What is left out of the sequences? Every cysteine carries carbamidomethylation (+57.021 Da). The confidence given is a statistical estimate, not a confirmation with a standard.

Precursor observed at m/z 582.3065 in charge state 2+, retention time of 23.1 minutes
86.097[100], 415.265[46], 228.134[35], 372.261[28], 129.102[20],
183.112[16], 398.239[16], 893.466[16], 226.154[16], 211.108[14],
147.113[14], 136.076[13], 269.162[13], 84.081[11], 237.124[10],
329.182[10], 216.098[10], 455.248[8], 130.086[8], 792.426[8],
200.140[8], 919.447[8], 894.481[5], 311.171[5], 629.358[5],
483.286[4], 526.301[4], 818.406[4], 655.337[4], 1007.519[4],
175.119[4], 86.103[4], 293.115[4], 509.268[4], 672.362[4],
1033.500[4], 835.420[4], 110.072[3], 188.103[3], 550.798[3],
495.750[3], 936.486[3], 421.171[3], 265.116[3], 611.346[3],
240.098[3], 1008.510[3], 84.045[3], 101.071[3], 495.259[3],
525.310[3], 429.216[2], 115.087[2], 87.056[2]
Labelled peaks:
- y1, 147.11
- y3, 415.27
- y5, 672.36
- y6, 835.42
- y7, 936.49
- b2, 228.13
- b3, 329.18
- y1-H2O, 129.10
- y1-NH3, 130.09
- y3-NH3, 398.24
- y4-H2O, 525.31
- y4-NH3, 526.30
- y5-NH3, 655.34
- y6-NH3, 818.41
- y7-NH3, 919.45
- y8-NH3, 1033.50
- b2-NH3, 211.11
- b3-H2O, 311.17
- a2, 200.14
- int NT-CO, 188.10
- int NT, 216.10
- int TY-CO, 237.12
- int TY, 265.12
- int PK[+43.0058], 269.16
- int YE, 293.12
- int YEQ, 421.17
- E-H2O immonium, 84.05
- K-NH3 immonium, 84.08
- L/I immonium, 86.10
- N immonium, 87.06
- Q immonium, 101.07
- Y immonium, 136.08
Best match: INTYEQPK[+43.0058]K
Confidence: fairly confident
Modifications: carbamylation on K8 | Chemical formula: C51H82N14O17 | Monoisotopic mass: 1162.5982 Da | Share of listed intensity explained: 73% | Cleavages seen: 5 of 8 | Precursor neutral mass: 1162.598 Da | Order not fixed by the main ion series: I1-N2, E5-Q6, P7-K8

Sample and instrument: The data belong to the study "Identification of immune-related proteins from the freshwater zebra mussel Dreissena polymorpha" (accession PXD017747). The specimen is from Dreissena polymorpha. Cleavage enzyme: trypsin. What were the spectra measured on? Q Exactive HF.